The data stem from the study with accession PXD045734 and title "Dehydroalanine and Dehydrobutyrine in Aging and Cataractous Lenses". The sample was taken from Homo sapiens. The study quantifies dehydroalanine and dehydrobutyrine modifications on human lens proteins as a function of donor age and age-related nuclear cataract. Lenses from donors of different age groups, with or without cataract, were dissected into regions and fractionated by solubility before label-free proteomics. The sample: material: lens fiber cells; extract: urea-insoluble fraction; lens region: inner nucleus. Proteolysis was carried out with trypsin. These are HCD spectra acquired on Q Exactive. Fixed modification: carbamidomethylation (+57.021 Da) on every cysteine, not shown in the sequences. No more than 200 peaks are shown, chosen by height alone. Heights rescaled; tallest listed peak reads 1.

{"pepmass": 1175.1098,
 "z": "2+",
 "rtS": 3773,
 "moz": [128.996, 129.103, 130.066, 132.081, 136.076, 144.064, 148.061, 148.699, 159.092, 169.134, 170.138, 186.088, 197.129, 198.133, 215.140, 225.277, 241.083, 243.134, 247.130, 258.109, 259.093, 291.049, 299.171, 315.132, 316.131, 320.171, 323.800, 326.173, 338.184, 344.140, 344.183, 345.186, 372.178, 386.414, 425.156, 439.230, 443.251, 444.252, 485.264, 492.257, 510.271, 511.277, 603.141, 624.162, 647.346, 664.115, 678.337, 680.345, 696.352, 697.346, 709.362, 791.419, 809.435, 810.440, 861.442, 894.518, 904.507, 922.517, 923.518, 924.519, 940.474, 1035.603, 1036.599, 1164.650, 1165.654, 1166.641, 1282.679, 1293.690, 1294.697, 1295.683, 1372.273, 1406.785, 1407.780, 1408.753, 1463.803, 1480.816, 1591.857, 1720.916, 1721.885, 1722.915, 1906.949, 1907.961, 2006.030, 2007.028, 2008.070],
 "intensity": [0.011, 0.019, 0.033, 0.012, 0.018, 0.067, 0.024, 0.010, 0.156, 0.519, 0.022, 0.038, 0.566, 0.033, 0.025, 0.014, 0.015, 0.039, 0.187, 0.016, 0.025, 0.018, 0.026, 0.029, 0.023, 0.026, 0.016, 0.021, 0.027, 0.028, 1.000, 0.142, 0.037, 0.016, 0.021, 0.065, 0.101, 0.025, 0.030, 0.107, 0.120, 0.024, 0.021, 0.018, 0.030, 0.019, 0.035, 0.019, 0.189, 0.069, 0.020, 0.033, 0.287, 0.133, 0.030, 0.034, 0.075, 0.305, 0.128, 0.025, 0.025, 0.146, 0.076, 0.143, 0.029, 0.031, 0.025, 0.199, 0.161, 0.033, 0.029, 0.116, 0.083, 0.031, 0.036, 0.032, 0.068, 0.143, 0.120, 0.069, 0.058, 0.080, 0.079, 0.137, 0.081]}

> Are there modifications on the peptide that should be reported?
The answer is no.

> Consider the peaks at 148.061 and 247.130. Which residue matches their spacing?
The interval measures 99.069 and matches valine (V), residue mass 99.068.

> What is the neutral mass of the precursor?
The neutral mass is 2348.205 Da, from (m/z − 1.00728) × 2.

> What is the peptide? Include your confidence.
SIHTAWLILEELGQEWVPVE (confidence 0.99)

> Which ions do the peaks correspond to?
y(1) 148.061
imm. W 159.092
int VP-CO 169.134
int VP-CO isotope 170.138
int GQ 186.088
int VP 197.129
int VP isotope 198.133
int LE-CO 215.140
int EE-H2O 241.083
int LE 243.134
y(2) 247.130
int QE 258.109
int EE 259.093
int LGQ 299.171
int GQE 315.132
int EW 316.131
b(3)-H2O 320.171
y(3)-H2O 326.173
b(3) 338.184
y(3) 344.183
y(3) isotope 345.186
int LEE 372.178
b(4) 439.230
y(4) 443.251
y(4) isotope 444.252
int ILEE 485.264
b(5)-H2O 492.257
b(5) 510.271
b(5) isotope 511.277
b(11)++ 647.346
b(6)-H2O 678.337
b(6) 696.352
b(7)-H2O 791.419
b(7) 809.435
b(7) isotope 810.440
a(8) 894.518
b(8)-H2O 904.507
b(8) 922.517
b(8) isotope 923.518
b(8) 2nd isotope 924.519
b(9) 1035.603
b(9) isotope 1036.599
b(10) 1164.650
b(10) isotope 1165.654
b(11) 1293.690
b(11) isotope 1294.697
b(12) 1406.785
b(12) isotope 1407.780
b(13) 1463.803
b(14) 1591.857
b(15) 1720.916
b(16) 1906.949
b(16) isotope 1907.961
b(17) 2006.030
b(17) isotope 2007.028